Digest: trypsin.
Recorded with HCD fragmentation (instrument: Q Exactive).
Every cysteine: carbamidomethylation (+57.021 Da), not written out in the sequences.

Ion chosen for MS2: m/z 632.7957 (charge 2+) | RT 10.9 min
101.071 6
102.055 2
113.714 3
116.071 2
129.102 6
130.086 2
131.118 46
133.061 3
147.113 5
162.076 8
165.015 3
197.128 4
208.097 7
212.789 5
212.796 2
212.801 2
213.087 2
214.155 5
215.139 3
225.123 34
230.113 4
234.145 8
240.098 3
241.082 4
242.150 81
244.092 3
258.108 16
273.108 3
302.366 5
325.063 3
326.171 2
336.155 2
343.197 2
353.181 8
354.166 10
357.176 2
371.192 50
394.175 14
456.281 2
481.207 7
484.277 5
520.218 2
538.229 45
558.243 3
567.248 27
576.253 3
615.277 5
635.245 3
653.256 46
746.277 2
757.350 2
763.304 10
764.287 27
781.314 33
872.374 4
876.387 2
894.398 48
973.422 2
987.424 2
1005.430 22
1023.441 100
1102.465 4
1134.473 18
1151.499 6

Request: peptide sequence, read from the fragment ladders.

The precursor at m/z 632.7957, charge 2+, has a neutral mass of 1263.577 Da.

y ladder, starting at 19.018 for water plus a proton, read from the C-terminus:
y1 147.113: +128.095 = K
y2 234.145: +87.032 = S
y3 394.175: +160.030 = C(+57.02)
y4 481.207: +87.032 = S
y5 538.229: +57.022 = G
y6 653.256: +115.027 = D
y7 781.314: +128.058 = Q
y8 894.398: +113.084 = L/I
y9 1023.441: +129.043 = E
y10 1151.499: +128.058 = Q
Last y ion to MH+: 113.09 = L/I

Start at 1.007 (a proton) and follow the b series from the N-terminus:
b2 242.150: +241.143 = a gap that may be L/I + Q (this step gives no order)
b3 371.192: +129.042 = E
b4 484.277: +113.085 = L/I

The peptide comes out as IQELQDGSCSK, calculated mass 1263.577 Da. The masses do not tell L from I, so that choice is not read from the ladders.

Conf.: 99%
Peak labels: 101.071 [immonium Q] | 102.055 [immonium E] | 129.102 [y1-H2O] | 130.086 [y1-NH3] | 147.113 [y1] | 214.155 [a2] | 225.123 [b2-NH3] | 230.113 [internal-QE-CO] | 234.145 [y2] | 240.098 [internal-QE-H2O] | 242.150 [b2] | 244.092 [internal-QD] | 258.108 [internal-QE] | 343.197 [a3] | 353.181 [b3-H2O] | 354.166 [b3-NH3] | 357.176 [internal-LQD] | 371.192 [b3] | 394.175 [y3] | 456.281 [a4] | 481.207 [y4] | 484.277 [b4] | 520.218 [y5-H2O] | 538.229 [y5] | 567.248 [y10-H2O++] | 576.253 [y10++] | 635.245 [y6-H2O] | 653.256 [y6] | 763.304 [y7-H2O] | 764.287 [y7-NH3] | 781.314 [y7] | 876.387 [y8-H2O] | 894.398 [y8] | 1005.430 [y9-H2O] | 1023.441 [y9] | 1134.473 [y10-NH3] | 1151.499 [y10]